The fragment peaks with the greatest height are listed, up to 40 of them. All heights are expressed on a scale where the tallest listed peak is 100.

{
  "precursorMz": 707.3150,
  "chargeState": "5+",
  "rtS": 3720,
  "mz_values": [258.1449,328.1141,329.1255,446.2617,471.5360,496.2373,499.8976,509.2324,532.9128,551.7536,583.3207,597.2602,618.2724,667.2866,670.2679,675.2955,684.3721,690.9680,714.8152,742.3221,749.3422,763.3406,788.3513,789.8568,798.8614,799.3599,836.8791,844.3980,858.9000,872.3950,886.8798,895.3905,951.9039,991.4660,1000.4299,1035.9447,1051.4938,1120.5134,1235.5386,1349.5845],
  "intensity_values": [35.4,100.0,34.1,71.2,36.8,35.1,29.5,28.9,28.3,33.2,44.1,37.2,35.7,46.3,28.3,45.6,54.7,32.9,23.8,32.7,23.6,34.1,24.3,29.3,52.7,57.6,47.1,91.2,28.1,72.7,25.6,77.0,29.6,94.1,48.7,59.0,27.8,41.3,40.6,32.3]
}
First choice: APC[+57.0215]VEHFSSHHHGLFPDDLNDEFC[+57.0215]THGLEK
Assignment confidence: highly likely
Other candidates: none close
Modifications: carbamidomethylation on C3 and carbamidomethylation on C24 | Formula: C154H218N44O49S2 | Explained intensity: 76% | Cleavages seen: 13 of 29 | Measured neutral mass: 3531.539 Da | Order taken from the database: A1-C3, V4-G13, P16-D18, G27-K30
Marked peaks:
446.2617  y4
583.3207  y5
684.3721  y6
844.3980  y7
991.4660  y8
496.2373  y8²⁺
1120.5134  y9
1235.5386  y10
618.2724  y10²⁺
1349.5845  y11
675.2955  y11²⁺
895.3905  y15²⁺
597.2602  y15³⁺
329.1255  b3
742.3221  b13²⁺
798.8614  b14²⁺
532.9128  b14³⁺
872.3950  b15²⁺
1035.9447  b18²⁺
690.9680  b18³⁺
258.1449  y2-H2O
551.7536  y9-H2O²⁺
886.8798  y15-NH3²⁺
789.8568  b14-H2O²⁺
328.1141  internal PDD
670.2679  internal PDDLND
799.3599  b14²⁺+i

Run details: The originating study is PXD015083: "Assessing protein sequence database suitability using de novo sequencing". The study evaluates automated de novo peptide sequencing as a way to judge whether tandem mass spectra contain peptide spectra and whether a protein sequence database suits a sample from unsequenced species or mixed communities. Various samples were analysed, including human cells, nematodes, insects, cave bear bone, fish hydrogel and glacial silt; this run is the ampullae of Lorenzini hydrogel from a little skate. The enzyme used for digestion was trypsin. The experiment used HCD for fragmentation.